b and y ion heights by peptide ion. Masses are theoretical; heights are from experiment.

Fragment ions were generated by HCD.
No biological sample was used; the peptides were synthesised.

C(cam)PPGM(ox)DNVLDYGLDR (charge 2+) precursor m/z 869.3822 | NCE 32
175.119	350	y1
258.091	191	b2
290.146	34	y2
355.143	235	b3
460.251	207	y4
623.315	887	y5
738.342	299	y6
740.840	654	y13++
789.367	999	y14++
851.426	501	y7
950.494	132	y8
1064.537	332	y9
1179.564	320	y10
1326.599	45	y11
1383.621	142	y12
1480.674	591	y13

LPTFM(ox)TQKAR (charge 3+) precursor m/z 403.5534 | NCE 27
175.119	53	y1
211.144	49	b2
246.156	42	y2
251.658	3	y4++
302.182	11	y5++
312.192	4	b3
374.251	77	y3
375.700	87	y6++
449.234	334	y7++
482.252	17	b8++
499.758	797	y8++
502.310	44	y4
548.284	999	y9++
603.357	129	y5
750.393	100	y6
897.461	68	y7
998.509	34	y8

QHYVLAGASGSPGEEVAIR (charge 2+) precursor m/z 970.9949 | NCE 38
175.119	483	y1
266.125	836	b2
288.203	66	y2
359.240	119	y3
429.188	999	b3
458.309	296	y4
528.257	156	b4
587.351	212	y5
641.341	80	b5
712.378	62	b6
773.415	32	y7
870.468	400	y8
957.500	108	y9
1014.521	231	y10
1101.553	388	y11
1172.591	165	y12
1229.612	847	y13
1300.649	732	y14
1413.733	527	y15
1512.802	206	y16
1675.865	142	y17

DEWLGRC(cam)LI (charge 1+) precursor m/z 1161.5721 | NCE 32
245.077	68	b2
405.217	59	y3
431.156	448	b3
544.240	89	b4
561.318	47	y4
601.262	50	b5
618.339	73	y5
731.423	58	y6
757.363	256	b6
917.503	453	y7
1030.477	66	b8
1046.545	999	y8

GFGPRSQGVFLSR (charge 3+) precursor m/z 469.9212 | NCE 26
175.119	22	y1
188.121	3	y3++
205.097	92	b2
258.140	3	b5++
261.655	68	y4++
262.119	30	b3
262.151	70	y2
311.190	10	y5++
365.685	7	b7++
375.235	118	y3
394.196	19	b8++
443.730	19	b9++
447.246	3	y8++
515.273	10	b5
522.303	380	y4
525.296	7	y9++
573.823	156	y10++
602.333	999	y11++
621.372	18	y5
675.867	5	y12++
730.363	17	b7
787.385	85	b8
886.453	41	b9
893.484	3	y8
1033.521	4	b10

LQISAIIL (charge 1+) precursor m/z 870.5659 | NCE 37
242.150	999	b2
245.186	38	y2
355.234	157	b3
442.266	28	b4
513.303	95	b5
626.387	14	b6

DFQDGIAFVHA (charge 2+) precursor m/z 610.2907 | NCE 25
227.114	422	y2
263.103	470	b2
326.182	197	y3
391.161	259	b3
473.251	427	y4
479.243	523	y9++
506.188	153	b4
544.288	999	y5
552.777	65	y10++
563.210	147	b5
565.767	6	b10++
657.372	130	y6
676.294	119	b6
714.393	490	y7
747.331	56	b7
829.420	820	y8
894.399	18	b8
957.479	264	y9

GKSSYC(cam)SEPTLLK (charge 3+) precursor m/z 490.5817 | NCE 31
137.081	18	b3++
147.113	167	y1
186.124	170	b2
187.144	8	y3++
260.197	113	y2
262.129	9	b5++
273.156	25	b3
286.194	204	y5++
342.145	13	b6++
360.188	58	b4
373.281	91	y3
385.661	7	b7++
474.247	31	y8++
474.329	99	y4
523.251	148	b5
571.381	999	y5
683.282	66	b6
700.424	76	y6
770.314	61	b7
787.456	236	y7
899.356	21	b8
947.487	30	y8

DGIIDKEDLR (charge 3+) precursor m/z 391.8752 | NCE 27
173.056	69	b2
175.119	91	y1
286.140	58	b3
288.203	490	y2
330.687	239	y5++
388.201	505	y6++
399.224	8	b4
403.230	90	y3
444.743	999	y7++
501.285	123	y8++
529.796	125	y9++
532.273	175	y4
660.367	134	y5
771.388	16	b7
775.394	258	y6
888.479	22	y7

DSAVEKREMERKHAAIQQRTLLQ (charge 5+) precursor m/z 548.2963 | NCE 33
147.076	999	y1
203.066	164	b2
260.160	104	y2
274.103	56	b3
373.172	27	b4
393.709	6	b7++
458.230	8	b8++
487.249	7	b12+++
502.214	9	b5
580.293	97	b15+++
608.340	7	y15+++
617.988	89	b16+++
630.393	16	y5
651.355	9	y16+++
660.674	32	b17+++
666.322	15	b11++
703.388	34	y17+++
746.087	9	y18+++
755.394	55	b19+++
758.452	15	y6
789.077	179	b20+++
789.101	179	y19+++
798.899	8	b13++
826.771	342	b21+++
834.418	8	b14++
864.466	12	b22+++
869.936	19	b15++

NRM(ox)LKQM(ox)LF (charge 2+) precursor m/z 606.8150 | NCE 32
166.086	443	y1
271.151	338	b2
279.170	321	y2
394.216	423	b6++
426.206	386	y3
467.733	933	b7++
524.276	533	b8++
531.271	947	b4
659.366	999	b5
787.424	815	b6

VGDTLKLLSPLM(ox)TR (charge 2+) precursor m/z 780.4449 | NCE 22
175.119	63	y1
272.124	36	b3
276.167	42	y2
373.172	68	b4
423.202	30	y3
486.256	380	b5
537.821	118	y9++
594.363	107	y10++
614.351	327	b6
633.339	568	y5
644.886	393	y11++
702.400	100	y12++
720.371	999	y6
727.435	629	b7
730.911	53	y13++
833.455	752	y7
840.519	809	b8
927.551	331	b9
946.539	664	y8
1074.634	243	y9
1187.718	48	y10
1284.723	32	b12

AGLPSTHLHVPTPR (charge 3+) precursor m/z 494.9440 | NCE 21
129.066	7	b2
175.119	1	y1
235.640	16	y4++
242.150	96	b3
272.172	2	y2
285.174	7	y5++
339.203	3	b4
353.703	3	y6++
373.219	2	y3
410.245	3	y7++
457.746	52	b9++
470.272	132	y4
478.775	8	y8++
507.280	102	b10++
529.299	11	y9++
555.806	1	b11++
569.341	18	y5
572.815	40	y10++
621.341	999	y11++
664.341	1	b7
677.883	19	y12++
706.394	37	y13++
706.399	37	y6
777.425	1	b8
819.484	2	y7
914.484	6	b9
1013.553	3	b10

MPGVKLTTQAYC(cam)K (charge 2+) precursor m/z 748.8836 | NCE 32
147.113	441	y1
229.101	95	b2
286.122	160	b3
307.143	768	y2
385.190	312	b4
470.207	403	y3
634.837	125	y11++
683.363	999	y12++
770.350	128	y6
871.398	452	y7
984.482	545	y8
1027.560	109	b10
1112.577	426	y9
1190.624	154	b11
1268.667	339	y11